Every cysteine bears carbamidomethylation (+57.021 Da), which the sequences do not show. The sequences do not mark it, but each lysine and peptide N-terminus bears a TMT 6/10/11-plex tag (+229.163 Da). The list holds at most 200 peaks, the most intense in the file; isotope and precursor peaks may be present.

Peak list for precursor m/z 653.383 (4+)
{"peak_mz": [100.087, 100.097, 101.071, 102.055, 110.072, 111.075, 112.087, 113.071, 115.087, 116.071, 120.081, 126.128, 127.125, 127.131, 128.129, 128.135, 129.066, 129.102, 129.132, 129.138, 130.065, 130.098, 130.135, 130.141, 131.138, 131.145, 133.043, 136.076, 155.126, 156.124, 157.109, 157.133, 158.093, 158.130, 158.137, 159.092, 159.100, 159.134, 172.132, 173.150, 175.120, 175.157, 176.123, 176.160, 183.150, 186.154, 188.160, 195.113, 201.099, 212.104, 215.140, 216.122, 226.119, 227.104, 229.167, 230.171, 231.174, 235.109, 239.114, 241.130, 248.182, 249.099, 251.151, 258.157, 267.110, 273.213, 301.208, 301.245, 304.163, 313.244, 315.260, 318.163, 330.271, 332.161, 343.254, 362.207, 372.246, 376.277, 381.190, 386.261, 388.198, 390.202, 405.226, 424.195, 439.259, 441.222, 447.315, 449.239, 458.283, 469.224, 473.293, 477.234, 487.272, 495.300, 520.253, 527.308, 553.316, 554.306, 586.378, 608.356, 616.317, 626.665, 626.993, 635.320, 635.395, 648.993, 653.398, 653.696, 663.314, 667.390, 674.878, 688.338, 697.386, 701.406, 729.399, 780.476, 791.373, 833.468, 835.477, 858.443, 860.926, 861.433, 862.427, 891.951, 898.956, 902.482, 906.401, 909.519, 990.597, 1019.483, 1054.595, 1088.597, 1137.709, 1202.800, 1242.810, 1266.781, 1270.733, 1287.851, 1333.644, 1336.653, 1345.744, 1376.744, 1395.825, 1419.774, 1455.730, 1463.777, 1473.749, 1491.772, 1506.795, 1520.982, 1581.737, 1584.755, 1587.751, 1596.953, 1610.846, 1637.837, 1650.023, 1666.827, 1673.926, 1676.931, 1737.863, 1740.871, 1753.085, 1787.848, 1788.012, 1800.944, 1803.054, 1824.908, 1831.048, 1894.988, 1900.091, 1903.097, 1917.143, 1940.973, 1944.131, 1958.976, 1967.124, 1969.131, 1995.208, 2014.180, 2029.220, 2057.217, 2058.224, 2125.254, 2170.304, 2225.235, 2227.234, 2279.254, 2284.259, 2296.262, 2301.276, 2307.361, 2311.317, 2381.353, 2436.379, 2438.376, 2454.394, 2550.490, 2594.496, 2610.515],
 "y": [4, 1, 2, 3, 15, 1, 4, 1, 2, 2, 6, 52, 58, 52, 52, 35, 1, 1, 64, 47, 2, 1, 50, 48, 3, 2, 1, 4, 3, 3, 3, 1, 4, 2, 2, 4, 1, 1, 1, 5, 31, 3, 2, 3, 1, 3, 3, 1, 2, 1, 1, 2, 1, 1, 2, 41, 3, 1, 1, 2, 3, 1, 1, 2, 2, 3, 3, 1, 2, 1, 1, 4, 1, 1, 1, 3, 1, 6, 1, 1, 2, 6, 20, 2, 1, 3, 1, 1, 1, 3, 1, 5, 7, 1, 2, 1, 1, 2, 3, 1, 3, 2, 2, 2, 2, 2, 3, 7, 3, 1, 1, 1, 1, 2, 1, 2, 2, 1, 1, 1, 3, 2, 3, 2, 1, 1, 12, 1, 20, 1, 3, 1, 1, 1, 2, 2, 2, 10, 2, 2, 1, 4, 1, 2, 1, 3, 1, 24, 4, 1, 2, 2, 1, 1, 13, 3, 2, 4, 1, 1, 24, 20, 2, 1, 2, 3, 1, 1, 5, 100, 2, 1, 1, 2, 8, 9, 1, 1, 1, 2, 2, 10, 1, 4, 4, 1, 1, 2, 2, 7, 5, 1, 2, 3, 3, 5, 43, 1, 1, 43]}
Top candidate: AADEIEKEKELLIHER
Reliability: 99%
Modified residues: only the fixed ones | Calculated monoisotopic mass: 2609.4997 Da | Cleavages seen: 15 of 15 | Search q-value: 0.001 | From protein: Ubiquitin thioesterase otulin (OTULIN, Q96BN8) | Location: 58-73 | Taxon: Homo sapiens | Stretches of unproven order: none
Fragment ions: 129.132 is reporter ion, 127.125 is reporter ion, 128.129 is reporter ion, 126.128 is reporter ion, 127.131 is reporter ion, 130.135 is reporter ion, 130.141 is reporter ion, 129.138 is reporter ion, 2610.515 is parent, 230.171 is intact tag, 128.135 is reporter ion, 175.120 is y1, 110.072 is immonium H, 2057.217 is b12, 1944.131 is b11, 487.272 is b3, 1831.048 is b10, 2170.304 is b13, 158.093 is y1-NH3, 112.087 is immonium R-NH3, 301.208 is b1, 616.317 is b4, 231.174 is intact tag iso1, 273.213 is a1, 157.109 is y1-H2O, 131.138 is reporter ion, 441.222 is y3, 102.055 is immonium E, 780.476 is y6, 1266.781 is y8, 424.195 is y3-NH3, 554.306 is y4, 131.145 is reporter ion, 2029.220 is a12, 176.123 is y1 iso1, 701.406 is a5, 1753.085 is y10, 304.163 is y2, 1803.054 is a10, 858.443 is b6, 1995.208 is y12, 2307.361 is b14, 372.246 is b2, 667.390 is y5, 909.519 is y7, 1395.825 is y9, 729.399 is b5, 2058.224 is b12 iso1, 608.356 is b7^2, 111.075 is immonium H iso1

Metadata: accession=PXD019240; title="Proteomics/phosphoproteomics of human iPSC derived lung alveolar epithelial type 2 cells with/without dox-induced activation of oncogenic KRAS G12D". Biological source: Homo sapiens. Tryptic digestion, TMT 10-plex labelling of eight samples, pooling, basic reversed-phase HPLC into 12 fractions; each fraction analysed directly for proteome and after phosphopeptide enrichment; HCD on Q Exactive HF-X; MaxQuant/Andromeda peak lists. Conditions of this sample: strain: iPSC line with NKX2-1 GFP and SFTPC tdTomato reporters; material: iPSC-derived alveolar epithelial type 2 cells; genotype: doxycycline-inducible KRAS G12D in AAVS1; extract: whole proteome; tmt mix: doxycycline vs vehicle. Proteins were subjected to digestion with trypsin. Acquisition instrument: Q Exactive HF-X. Processing: isotope clusters collapsed and converted to charge 1; other peaks left as measured.